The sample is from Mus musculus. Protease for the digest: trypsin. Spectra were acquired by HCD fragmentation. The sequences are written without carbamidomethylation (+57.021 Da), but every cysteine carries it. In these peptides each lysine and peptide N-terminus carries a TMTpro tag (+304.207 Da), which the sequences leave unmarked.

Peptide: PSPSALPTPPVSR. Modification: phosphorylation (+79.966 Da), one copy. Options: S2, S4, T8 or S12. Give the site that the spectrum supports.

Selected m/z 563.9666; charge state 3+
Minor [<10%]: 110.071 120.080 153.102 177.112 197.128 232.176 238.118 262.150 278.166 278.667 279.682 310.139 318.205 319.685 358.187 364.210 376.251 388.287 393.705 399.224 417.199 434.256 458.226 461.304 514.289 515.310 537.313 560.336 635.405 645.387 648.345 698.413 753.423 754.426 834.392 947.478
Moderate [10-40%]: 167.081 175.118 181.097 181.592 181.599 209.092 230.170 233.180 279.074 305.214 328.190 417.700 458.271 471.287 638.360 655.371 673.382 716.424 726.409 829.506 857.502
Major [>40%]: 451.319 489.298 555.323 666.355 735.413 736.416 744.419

The ions b4 at 673.382, b5 at 744.419 and b6 at 857.502 fit T8 and not S4. On the basis of y5^2 at 278.166, y4 at 458.271 and y5 at 555.323, the site that fits is T8, not S12. A modification at T8 accounts for b2 at 489.298, b4 at 673.382 and b5 at 744.419, whereas one at S2 does not. T8 is the modified position, so the peptide reads PSPSALPT[Phospho]PPVSR.

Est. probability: 0.99
Matched peaks: 175.118: y1, 197.128: int(PV), 262.150: y2, 278.166: y5^2, 279.074: int(PT[Phospho]), 305.214: cleaved tag, 319.685: y6-H3PO4^2, 417.199: y7^2, 458.271: y4, 461.304: a2, 471.287: b2-H2O, 489.298: b2, 537.313: y5-H2O, 555.323: y5, 638.360: y6-H3PO4, 645.387: a4, 655.371: b4-H2O, 673.382: b4, 716.424: a5, 726.409: b5-H2O, 735.413: y7-H3PO4, 744.419: b5, 829.506: a6, 857.502: b6